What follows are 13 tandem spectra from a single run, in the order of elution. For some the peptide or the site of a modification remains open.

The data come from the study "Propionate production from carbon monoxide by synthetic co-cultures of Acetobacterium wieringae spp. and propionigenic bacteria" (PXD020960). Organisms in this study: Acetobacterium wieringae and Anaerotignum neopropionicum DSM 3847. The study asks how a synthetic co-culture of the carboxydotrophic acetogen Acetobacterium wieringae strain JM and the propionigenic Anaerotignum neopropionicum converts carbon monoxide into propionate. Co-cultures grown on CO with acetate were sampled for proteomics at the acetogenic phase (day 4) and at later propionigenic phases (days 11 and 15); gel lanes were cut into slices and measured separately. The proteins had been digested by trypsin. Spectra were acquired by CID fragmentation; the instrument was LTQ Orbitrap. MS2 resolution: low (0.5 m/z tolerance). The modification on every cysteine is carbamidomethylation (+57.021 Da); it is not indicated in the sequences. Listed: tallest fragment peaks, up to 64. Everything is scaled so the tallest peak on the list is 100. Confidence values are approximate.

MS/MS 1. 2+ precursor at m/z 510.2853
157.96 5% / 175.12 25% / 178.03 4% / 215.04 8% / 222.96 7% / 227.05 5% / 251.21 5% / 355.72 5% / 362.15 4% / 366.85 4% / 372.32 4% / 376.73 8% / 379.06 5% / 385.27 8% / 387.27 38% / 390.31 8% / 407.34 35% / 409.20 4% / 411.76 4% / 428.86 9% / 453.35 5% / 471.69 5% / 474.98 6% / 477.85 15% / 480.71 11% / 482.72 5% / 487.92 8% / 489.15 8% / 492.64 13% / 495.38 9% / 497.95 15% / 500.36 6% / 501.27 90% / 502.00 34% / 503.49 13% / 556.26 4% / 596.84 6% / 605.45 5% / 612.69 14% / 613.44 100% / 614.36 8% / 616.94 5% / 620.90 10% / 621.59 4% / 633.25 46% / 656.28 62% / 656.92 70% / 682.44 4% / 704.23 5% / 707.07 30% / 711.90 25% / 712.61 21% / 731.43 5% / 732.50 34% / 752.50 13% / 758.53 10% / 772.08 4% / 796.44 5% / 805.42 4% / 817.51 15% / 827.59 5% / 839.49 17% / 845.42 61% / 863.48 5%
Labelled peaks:
- y1, 175.12
- y3, 387.27
- y5, 613.44
- y7^2+, 428.86
- b2, 251.21
- b3, 407.34
- b5, 633.25
- b6, 732.50
- b7, 845.42
- y6-NH3, 752.50
- y7-NH3, 839.49
- b3-NH3, 390.31
- b7-H2O, 827.59
- a2, 222.96
- a7, 817.51
- prec-H2O^2+, 501.27
- y5 isotope, 614.36
Proposed peptide: YSRPEVLR - very likely
PTMs: none
Formula: C45H74N14O13
Backbone bonds with an ion: 6 of 7
Order not shown by the fragments: P4-E5

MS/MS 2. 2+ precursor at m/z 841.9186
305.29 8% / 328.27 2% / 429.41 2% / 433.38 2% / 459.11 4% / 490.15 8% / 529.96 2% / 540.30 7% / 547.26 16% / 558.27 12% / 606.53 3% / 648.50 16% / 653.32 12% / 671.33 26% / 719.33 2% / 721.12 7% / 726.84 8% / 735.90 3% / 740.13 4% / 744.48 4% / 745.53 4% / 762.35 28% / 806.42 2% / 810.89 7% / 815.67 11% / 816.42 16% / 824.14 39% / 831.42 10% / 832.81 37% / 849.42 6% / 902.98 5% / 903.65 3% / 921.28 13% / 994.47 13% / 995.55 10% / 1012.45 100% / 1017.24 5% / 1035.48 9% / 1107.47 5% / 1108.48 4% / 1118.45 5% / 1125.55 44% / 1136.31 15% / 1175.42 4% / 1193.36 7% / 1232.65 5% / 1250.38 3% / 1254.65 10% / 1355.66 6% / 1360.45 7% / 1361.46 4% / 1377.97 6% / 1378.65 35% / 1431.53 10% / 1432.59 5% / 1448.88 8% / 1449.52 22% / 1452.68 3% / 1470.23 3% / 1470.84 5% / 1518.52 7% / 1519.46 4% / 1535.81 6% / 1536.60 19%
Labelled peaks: none made
Proposed peptide: none found

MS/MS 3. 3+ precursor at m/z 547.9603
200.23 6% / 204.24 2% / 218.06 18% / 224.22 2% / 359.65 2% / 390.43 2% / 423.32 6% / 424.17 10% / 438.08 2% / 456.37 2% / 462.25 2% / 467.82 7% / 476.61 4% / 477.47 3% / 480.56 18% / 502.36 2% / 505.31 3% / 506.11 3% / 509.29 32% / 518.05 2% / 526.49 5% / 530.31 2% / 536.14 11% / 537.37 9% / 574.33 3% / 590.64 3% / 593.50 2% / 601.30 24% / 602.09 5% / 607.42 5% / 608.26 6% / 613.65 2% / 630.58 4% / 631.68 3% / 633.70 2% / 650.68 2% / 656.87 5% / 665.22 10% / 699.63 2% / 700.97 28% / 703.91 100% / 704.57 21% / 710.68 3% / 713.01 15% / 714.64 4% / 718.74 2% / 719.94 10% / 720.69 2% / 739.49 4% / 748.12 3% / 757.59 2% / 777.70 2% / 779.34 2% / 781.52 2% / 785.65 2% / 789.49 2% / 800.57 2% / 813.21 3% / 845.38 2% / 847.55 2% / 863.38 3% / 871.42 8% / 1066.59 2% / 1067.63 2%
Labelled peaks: none made
Proposed peptide: unknown

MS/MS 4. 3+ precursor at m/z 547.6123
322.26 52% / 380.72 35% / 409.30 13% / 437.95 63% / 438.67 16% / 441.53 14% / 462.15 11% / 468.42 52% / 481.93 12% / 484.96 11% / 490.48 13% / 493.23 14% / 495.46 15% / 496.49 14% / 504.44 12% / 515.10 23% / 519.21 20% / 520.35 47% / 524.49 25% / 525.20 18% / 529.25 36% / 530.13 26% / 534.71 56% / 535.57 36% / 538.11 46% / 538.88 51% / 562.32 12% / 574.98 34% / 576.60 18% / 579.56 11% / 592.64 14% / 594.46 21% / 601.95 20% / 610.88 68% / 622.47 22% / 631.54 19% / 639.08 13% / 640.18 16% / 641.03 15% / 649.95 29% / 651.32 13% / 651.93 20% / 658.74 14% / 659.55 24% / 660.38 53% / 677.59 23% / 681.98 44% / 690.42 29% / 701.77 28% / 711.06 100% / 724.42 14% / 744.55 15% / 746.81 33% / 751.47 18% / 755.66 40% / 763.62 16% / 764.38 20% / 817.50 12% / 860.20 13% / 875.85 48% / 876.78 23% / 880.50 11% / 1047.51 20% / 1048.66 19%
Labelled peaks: none made
Proposed peptide: not identified

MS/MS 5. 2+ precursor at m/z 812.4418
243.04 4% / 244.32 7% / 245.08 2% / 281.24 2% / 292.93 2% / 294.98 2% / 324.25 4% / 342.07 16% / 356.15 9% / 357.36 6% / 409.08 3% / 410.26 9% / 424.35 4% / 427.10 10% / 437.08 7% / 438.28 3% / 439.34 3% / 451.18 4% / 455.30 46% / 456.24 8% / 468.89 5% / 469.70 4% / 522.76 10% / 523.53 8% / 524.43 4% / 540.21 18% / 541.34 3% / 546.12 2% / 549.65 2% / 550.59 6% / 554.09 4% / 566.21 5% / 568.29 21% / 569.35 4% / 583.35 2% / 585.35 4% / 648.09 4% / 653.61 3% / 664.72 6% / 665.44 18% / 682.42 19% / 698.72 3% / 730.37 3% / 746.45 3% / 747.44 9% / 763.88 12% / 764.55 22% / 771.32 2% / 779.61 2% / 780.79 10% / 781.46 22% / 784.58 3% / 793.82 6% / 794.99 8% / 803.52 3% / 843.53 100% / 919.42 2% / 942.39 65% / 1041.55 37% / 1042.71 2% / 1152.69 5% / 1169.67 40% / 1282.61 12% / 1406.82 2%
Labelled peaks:
- y9, 1041.55
- y10, 1169.67
- y10^2+, 585.35
- y11, 1282.61
- b3, 342.07
- b4, 455.30
- b5, 583.35
- b12, 1406.82
- y10-NH3, 1152.69
- b3-H2O, 324.25
- b5-NH3, 566.21
- b7-NH3, 784.58
- prec-H2O^2+, 803.52
- y9 isotope, 1042.71
Proposed peptide: EVLIQAFEYGKKQA - very likely
PTMs: none
Formula: C75H118N18O22
Backbone bonds with an ion: 4 of 13
Order not shown by the fragments: E1-L3, A6-K12, Q13-A14

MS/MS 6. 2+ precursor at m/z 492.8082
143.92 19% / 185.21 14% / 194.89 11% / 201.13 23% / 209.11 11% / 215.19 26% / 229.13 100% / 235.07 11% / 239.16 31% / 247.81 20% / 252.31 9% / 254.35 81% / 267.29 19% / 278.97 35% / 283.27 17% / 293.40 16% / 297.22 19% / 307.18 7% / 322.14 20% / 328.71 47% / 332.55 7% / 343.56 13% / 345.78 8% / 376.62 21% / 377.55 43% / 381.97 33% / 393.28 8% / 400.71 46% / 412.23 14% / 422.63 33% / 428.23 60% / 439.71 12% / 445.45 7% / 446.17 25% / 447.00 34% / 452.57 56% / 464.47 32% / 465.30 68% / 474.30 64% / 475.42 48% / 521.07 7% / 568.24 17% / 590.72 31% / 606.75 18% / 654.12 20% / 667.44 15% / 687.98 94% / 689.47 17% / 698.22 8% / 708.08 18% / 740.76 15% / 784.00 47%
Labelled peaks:
- b2, 201.13
- b4-H2O, 393.28
Proposed peptide: VTLPVVQTK - long shot

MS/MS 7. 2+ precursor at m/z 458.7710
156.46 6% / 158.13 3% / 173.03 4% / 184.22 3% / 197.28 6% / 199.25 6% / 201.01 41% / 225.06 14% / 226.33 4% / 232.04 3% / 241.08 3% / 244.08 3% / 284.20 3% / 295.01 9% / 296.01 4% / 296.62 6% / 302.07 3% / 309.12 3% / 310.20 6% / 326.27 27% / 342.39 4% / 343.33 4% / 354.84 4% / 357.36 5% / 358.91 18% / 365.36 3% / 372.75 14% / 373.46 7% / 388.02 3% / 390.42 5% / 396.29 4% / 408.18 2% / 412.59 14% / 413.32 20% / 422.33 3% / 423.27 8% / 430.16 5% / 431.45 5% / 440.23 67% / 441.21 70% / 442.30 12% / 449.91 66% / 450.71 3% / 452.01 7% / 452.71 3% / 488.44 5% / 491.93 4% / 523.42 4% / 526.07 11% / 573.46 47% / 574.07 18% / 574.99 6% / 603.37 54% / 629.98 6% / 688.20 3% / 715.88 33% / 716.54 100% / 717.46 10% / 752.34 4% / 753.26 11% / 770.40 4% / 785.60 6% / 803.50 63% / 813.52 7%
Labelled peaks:
- y4, 488.44
- y5, 603.37
- y6, 716.54
- y6^2+, 358.91
- y7, 803.50
- b2, 201.01
- b7, 770.40
- prec-H2O^2+, 449.91
- y6 isotope, 717.46
Proposed peptide: ISIDEVLK - very likely
PTMs: none
Formula: C41H73N9O14
Backbone bonds with an ion: 5 of 7
Order not shown by the fragments: E5-L7

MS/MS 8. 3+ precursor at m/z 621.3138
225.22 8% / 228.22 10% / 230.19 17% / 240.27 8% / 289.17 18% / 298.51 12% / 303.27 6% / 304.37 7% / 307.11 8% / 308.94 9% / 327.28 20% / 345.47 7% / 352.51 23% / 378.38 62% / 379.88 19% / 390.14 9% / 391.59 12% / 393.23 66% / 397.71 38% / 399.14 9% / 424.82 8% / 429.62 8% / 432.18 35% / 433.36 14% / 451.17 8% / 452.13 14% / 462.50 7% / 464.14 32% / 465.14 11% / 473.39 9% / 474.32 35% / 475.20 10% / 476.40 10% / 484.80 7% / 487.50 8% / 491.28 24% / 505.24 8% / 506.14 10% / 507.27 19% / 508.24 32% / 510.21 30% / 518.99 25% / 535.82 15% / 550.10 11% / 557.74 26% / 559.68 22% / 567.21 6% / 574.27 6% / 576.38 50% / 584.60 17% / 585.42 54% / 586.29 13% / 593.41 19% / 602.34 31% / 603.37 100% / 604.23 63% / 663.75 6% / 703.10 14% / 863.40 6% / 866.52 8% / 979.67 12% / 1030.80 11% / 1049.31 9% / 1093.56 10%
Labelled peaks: none made
Proposed peptide: no confident match

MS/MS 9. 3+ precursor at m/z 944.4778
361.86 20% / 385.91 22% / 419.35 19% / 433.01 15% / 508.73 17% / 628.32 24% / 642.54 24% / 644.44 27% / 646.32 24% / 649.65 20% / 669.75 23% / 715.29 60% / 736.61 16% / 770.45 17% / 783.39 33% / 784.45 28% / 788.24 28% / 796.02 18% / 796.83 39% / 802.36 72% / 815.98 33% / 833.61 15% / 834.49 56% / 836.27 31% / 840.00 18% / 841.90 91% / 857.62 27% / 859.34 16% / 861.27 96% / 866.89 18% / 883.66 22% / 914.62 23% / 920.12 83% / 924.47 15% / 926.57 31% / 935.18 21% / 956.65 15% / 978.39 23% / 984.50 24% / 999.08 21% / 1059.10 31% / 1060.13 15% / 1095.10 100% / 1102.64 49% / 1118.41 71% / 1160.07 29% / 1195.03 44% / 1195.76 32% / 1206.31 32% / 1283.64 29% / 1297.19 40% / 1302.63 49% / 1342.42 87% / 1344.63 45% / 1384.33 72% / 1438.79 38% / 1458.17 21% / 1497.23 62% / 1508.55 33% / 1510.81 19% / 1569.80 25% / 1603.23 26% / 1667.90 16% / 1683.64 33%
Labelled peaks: none made
Proposed peptide: none found

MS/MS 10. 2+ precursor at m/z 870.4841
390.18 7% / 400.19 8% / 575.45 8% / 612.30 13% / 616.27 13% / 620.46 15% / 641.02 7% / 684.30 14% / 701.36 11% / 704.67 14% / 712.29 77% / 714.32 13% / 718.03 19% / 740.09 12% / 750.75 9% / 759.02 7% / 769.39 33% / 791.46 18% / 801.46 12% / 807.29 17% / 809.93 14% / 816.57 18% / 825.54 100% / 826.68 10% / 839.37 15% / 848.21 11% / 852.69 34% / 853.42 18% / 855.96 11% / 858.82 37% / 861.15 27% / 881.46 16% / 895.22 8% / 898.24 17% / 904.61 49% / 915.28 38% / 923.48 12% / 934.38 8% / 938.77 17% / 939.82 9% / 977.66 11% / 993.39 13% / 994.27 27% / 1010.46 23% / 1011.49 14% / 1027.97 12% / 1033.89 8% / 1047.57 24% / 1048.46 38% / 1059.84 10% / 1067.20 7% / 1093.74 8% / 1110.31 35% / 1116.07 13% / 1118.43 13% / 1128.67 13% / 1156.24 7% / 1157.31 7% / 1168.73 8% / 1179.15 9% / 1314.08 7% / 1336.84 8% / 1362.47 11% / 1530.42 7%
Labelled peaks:
- y6, 712.29
- y7, 825.54
- y10, 1110.31
- b7, 701.36
- b9, 915.28
- y7-H2O, 807.29
- b7-NH3, 684.30
- b9-NH3, 898.24
- b10-H2O, 1010.46
- y11^2+ or b6-H2O, 612.30
- prec-H2O^2+, 861.15
- y7 isotope, 826.68
- b10-H2O isotope, 1011.49
Proposed peptide: CGNANLATIIPNLQLK - likely

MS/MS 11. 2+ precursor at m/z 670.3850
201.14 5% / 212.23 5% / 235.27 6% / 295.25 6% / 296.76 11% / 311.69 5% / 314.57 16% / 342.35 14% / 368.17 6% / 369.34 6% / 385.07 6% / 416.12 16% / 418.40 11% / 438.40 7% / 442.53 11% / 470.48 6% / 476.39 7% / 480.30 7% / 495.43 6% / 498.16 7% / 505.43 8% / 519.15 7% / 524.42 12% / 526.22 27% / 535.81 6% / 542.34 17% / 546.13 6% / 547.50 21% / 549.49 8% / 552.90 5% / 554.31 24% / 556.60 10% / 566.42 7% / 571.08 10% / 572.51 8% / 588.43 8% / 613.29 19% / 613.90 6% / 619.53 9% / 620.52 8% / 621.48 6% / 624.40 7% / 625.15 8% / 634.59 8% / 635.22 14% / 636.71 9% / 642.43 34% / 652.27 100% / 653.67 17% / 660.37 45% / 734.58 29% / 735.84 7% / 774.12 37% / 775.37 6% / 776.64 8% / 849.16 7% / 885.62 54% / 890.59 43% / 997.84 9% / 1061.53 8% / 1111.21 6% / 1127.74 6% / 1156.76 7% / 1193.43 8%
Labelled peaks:
- y8, 885.62
- y10^2+, 556.60
- b3, 342.35
- y10-H2O^2+, 547.50
- a2, 201.14
- a5, 524.42
Proposed peptide: VEILPALDVWGK - long shot

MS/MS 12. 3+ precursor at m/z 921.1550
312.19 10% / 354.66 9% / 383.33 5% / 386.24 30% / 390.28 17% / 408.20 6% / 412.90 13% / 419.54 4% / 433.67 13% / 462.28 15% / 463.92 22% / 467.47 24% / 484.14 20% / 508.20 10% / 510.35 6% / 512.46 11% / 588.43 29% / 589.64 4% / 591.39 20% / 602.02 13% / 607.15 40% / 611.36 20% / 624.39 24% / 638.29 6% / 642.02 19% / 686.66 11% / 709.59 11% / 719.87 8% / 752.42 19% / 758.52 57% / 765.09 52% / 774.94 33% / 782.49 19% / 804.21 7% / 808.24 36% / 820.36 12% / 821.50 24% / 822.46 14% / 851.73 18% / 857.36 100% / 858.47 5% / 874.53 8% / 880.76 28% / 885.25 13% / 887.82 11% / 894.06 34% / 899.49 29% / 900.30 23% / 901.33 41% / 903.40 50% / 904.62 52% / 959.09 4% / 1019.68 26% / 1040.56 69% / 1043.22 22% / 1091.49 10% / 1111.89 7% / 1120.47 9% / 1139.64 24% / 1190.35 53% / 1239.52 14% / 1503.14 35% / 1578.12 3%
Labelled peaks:
- y4, 462.28
- y7, 820.36
- y11^2+, 602.02
- y16^2+, 857.36
- y18^2+, 959.09
- y19^2+, 1040.56
- y20^2+, 1091.49
- y21^2+, 1139.64
- y22^2+, 1190.35
- y23^2+, 1239.52
- b4, 383.33
- b5, 484.14
- b14^2+, 752.42
- b20-H2O^2+, 1019.68
- b13-H2O^2+ or y13^2+, 686.66
Proposed peptide: GILVTPTYFGNLLIGPDAVNEDTVDK - very likely
PTMs: none
Formula: C125H197N29O41
Backbone bonds with an ion: 11 of 25
Order not shown by the fragments: G1-L3, F9-G10, N11-I14, P16-V19, N20-D22, T23-K26

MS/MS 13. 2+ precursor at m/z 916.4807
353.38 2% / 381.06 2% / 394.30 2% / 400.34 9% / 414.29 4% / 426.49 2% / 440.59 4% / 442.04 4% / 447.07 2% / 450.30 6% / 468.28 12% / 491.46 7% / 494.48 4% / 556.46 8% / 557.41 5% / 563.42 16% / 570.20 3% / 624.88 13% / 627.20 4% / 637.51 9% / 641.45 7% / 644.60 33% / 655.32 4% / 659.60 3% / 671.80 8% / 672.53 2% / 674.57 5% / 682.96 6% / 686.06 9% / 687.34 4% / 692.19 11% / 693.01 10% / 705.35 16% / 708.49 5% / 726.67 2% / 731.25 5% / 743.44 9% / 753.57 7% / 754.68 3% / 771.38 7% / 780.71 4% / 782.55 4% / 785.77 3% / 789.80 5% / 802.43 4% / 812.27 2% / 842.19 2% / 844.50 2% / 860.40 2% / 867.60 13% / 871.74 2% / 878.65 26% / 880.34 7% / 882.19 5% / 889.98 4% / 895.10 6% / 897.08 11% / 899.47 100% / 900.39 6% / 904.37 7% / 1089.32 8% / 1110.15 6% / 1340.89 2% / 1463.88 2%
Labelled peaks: none made
Proposed peptide: unknown